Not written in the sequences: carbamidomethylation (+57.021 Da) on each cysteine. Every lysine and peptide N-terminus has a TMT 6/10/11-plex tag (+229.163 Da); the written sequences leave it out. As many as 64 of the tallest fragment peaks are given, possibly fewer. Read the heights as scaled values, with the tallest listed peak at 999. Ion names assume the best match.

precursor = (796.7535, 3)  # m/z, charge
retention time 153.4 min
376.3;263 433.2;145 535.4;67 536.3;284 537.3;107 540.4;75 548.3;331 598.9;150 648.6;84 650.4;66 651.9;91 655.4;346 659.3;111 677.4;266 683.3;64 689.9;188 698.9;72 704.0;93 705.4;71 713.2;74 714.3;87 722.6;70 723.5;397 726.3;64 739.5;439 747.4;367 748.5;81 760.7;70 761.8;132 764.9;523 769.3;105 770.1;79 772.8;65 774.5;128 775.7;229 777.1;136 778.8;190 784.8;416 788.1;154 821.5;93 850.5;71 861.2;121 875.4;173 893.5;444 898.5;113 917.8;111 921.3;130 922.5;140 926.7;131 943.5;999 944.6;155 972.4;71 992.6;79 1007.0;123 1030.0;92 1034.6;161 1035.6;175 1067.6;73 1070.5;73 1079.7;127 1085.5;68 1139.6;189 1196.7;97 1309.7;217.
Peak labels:
376.3  y1 +K
433.2  y2 +G
548.3  y3 +N[Deamidated]
677.4  y4 +E
893.5  y6 +TD
992.6  y7 +V
1079.7  y8 +S
540.4  y8²⁺
723.5  y12²⁺
821.5  y14²⁺ +PV
747.4  b4
943.5  b6 +PV
1139.6  b8 +PV
1196.7  b9 +G
598.9  b9²⁺
1309.7  b10 +I
655.4  b10²⁺
698.9  b11²⁺ +S
921.3  b15²⁺
1007.0  b17²⁺ +N[Deamidated]G
659.3  y4-H2O
875.4  y6-H2O
689.9  b11-H2O²⁺
739.5  b12-H2O²⁺
944.6  b6 iso1
Potential peptides:
#1 DCEIPVPVGISVTDEN[Deamidated]GK | 99%
Modified residues: deamidation on N16; Chemical formula: C97[13C]8H172N22[15N]2O36S; Share of listed intensity explained: 55%; Species: Homo sapiens; Observed mass: 2387.239 Da; Order taken from the database: D1-I4, P5-V6, P7-V8, T13-D14

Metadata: The sample analysed here came from Homo sapiens. Conditions of this sample: run type: fraction series; strain: Jurkat; material: cells; health: T-cell acute lymphoblastic leukemia cell line; time: 4 hours; tmt channels: vehicle (DMSO) x3, ALV1 1 µM, ALV2 1 µM; fraction: 7. The enzyme used for digestion was trypsin. Data were collected with CID fragmentation on Orbitrap Fusion Lumos. Expect fragment mass errors of up to 0.5 m/z.